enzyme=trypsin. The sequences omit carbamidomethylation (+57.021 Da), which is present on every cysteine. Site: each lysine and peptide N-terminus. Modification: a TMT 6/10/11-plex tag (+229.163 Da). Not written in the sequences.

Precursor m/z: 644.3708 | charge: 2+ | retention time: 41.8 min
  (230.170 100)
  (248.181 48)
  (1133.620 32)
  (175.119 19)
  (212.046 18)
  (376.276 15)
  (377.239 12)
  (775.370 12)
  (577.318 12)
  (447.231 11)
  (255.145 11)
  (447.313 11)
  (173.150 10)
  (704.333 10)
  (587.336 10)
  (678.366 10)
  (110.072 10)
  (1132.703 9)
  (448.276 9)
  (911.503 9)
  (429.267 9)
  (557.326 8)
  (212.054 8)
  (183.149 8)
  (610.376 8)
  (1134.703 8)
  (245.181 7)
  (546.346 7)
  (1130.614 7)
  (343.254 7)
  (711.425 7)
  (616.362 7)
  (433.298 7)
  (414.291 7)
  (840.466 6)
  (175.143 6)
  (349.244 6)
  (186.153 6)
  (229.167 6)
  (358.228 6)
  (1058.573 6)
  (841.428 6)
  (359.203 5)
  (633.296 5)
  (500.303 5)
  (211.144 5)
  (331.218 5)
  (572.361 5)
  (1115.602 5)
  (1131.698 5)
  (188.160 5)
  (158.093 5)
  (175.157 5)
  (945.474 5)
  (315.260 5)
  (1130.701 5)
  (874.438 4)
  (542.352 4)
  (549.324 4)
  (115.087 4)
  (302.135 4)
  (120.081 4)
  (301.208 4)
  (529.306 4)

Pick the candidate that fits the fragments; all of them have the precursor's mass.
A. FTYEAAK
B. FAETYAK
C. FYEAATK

B fits best.

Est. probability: 0.99
Peak assignments:
Imm-F: 120.081
whole tag: 230.170
a1: 349.244
y1: 376.276
b1: 377.239
y2: 447.313
b2: 448.276
a3: 549.324
b3: 577.318
y3: 610.376
b4: 678.366
y4: 711.425
y5: 840.466
b5: 841.428
y6: 911.503